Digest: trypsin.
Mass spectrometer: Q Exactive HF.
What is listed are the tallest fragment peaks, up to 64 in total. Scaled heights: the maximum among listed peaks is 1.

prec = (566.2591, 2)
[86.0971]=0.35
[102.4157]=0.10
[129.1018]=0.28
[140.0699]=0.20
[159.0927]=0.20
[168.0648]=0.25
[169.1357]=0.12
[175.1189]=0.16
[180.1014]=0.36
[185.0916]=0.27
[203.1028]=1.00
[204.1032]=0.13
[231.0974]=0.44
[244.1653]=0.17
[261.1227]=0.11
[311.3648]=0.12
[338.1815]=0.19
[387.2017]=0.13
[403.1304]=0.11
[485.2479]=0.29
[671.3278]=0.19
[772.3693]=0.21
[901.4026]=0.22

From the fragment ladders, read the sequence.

The precursor is at m/z 566.2591, its charge is 2+, and its neutral mass is 1130.504 Da.

y series, read from the C-terminus, starting from water plus a proton (19.018):
y1 175.1189: +156.1011 = R
y2 338.1815: +163.0626 = Y
y3 485.2479: +147.0664 = F
y4 671.3278: +186.0799 = W
y5 772.3693: +101.0415 = T
y6 901.4026: +129.0333 = E
Step from the final y ion to the whole peptide (MH+): 230.11 = tentatively E + T, or M + V, order unknown

Sequence with mass gaps: <230.11>ETWFYR.

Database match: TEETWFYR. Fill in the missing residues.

230.11: TE, 230.090 by calculation
Total: 1130.503 Da calculated, 1130.504 Da from the precursor.

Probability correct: 0.99
Annotated peaks: 159.0927 immonium W | 175.1189 y(1) | 203.1028 a(2) | 231.0974 b(2) | 338.1815 y(2) | 485.2479 y(3) | 671.3278 y(4) | 772.3693 y(5) | 901.4026 y(6)